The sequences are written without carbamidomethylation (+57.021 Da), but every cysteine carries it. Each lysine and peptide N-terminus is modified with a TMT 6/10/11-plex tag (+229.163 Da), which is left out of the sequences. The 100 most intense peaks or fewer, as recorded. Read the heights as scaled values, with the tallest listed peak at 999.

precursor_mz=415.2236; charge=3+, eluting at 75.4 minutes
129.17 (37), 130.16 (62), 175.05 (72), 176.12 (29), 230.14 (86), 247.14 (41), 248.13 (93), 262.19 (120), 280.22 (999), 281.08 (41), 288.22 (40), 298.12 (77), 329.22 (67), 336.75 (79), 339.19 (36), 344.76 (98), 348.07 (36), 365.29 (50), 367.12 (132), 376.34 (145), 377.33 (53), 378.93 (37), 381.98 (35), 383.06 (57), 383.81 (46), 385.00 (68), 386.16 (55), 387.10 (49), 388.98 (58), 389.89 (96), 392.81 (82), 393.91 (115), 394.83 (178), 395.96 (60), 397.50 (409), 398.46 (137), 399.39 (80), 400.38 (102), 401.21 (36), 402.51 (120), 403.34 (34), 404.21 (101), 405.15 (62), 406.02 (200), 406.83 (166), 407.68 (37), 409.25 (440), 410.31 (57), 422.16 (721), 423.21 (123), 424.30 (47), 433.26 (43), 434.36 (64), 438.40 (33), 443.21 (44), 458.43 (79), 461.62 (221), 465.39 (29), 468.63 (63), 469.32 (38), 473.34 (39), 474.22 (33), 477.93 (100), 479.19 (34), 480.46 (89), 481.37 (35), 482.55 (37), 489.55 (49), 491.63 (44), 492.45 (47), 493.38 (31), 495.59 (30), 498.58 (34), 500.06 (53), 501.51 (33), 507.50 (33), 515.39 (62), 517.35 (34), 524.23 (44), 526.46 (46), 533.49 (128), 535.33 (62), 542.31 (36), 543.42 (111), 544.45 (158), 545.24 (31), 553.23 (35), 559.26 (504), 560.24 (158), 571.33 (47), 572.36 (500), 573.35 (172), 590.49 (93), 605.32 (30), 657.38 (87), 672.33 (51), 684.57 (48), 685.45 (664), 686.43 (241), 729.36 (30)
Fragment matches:
* 175.05 = y1
* 262.19 = y2
* 280.22 = y4++
* 329.22 = b1
* 404.21 = y3-H2O
* 409.25 = p-H2O+++
* 422.16 = y3
* 423.21 = y3 isotope
* 515.39 = b2
* 544.45 = a3
* 559.26 = y4
* 560.24 = y4 isotope
* 572.36 = b3
* 573.35 = b3 isotope
* 672.33 = y5
* 685.45 = b4
* 686.43 = b4 isotope
* 729.36 = y6
Proposed peptides:
1. VWGLHCSR: 99%
Calculated monoisotopic mass: 1242.6495 Da; Precursor mass error: -0.4 ppm; Organism: Homo sapiens; Measured neutral mass: 1242.649 Da

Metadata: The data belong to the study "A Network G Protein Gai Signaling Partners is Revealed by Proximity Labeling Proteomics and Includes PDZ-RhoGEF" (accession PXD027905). Sample source (organism): Homo sapiens. The enzyme used for digestion was trypsin. The instrument in this experiment was Orbitrap Fusion; ions were fragmented by CID. Fragment tolerance: 0.5 m/z.